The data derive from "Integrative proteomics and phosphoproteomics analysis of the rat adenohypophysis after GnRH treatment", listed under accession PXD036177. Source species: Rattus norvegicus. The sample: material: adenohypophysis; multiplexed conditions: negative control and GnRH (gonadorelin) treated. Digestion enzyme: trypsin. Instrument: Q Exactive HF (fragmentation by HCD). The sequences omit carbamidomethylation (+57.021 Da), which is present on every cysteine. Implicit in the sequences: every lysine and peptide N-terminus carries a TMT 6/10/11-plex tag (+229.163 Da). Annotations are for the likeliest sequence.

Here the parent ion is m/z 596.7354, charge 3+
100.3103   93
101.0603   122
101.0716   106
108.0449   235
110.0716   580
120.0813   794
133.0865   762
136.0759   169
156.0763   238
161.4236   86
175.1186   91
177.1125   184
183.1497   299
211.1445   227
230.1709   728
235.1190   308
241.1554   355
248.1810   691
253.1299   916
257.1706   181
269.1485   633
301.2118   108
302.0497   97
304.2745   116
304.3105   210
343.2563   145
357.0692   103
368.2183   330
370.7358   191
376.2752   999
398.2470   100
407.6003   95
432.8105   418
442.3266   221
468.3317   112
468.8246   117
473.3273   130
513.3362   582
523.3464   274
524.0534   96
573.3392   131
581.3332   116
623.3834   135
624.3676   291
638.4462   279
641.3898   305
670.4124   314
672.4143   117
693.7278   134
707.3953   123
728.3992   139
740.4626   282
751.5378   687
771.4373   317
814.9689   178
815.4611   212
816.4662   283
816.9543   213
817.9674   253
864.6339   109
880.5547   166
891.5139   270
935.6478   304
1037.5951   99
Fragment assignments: {"376.2752": "y1", "230.1709": "cleaved tag", "751.5378": "b5", "513.3362": "y2", "110.0716": "H immonium", "641.3898": "y3", "935.6478": "b7", "624.3676": "y3-17", "740.4626": "y4", "638.4462": "b4", "442.3266": "b2", "370.7358": "y4^2", "257.1706": "y2^2", "343.2563": "b1", "623.3834": "y3-18", "101.0716": "Q immonium"}
Candidate: LVPVLLAIVQHK
Confidence: 0.99
Molecular formula: C80[13C]8H152N18[15N]2O18
Monoisotopic mass: 1787.1803 Da
Cleavages seen: 9 of 11
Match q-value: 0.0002
Protein match: HEAT repeat-containing protein 1 (Heatr1, M0R3U0)
Position in protein: 1643-1654
Organism: Rattus norvegicus
Observed mass: 1787.184 Da
Order taken from the database: P3-V4, L6-A7